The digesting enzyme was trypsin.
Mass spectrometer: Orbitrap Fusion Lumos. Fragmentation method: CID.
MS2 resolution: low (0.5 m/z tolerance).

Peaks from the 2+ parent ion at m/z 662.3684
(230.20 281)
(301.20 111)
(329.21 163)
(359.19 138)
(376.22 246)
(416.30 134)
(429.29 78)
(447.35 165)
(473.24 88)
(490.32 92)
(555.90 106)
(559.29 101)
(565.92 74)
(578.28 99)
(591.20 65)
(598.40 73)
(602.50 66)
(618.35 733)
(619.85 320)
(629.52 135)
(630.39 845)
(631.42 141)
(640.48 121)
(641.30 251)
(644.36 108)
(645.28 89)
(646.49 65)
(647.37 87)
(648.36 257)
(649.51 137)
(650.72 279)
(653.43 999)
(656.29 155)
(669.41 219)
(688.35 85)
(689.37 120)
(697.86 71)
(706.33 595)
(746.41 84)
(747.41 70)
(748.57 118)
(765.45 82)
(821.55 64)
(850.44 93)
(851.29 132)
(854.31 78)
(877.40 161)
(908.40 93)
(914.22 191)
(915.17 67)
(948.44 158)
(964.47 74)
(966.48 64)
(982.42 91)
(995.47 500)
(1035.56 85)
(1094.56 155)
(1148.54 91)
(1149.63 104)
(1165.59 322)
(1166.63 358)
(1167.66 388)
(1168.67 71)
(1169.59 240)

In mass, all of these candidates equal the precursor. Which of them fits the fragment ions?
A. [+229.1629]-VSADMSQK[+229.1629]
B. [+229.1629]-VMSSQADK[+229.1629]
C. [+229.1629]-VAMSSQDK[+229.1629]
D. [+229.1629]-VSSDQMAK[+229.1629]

Candidate D. Ion types: b and y; matched: 8 for A, 4 for B, 7 for C and 13 for D.

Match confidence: 99%
Fragment matches: [(376.22, "y1"), (447.35, "y2"), (578.28, "y3"), (706.33, "y4"), (821.55, "y5"), (908.40, "y6"), (995.47, "y7"), (329.21, "b1"), (416.30, "b2"), (618.35, "b4"), (746.41, "b5"), (877.40, "b6"), (948.44, "b7"), (359.19, "y1-NH3"), (429.29, "y2-H2O"), (689.37, "y4-NH3"), (301.20, "a1"), (653.43, "parent-H2O 2+")]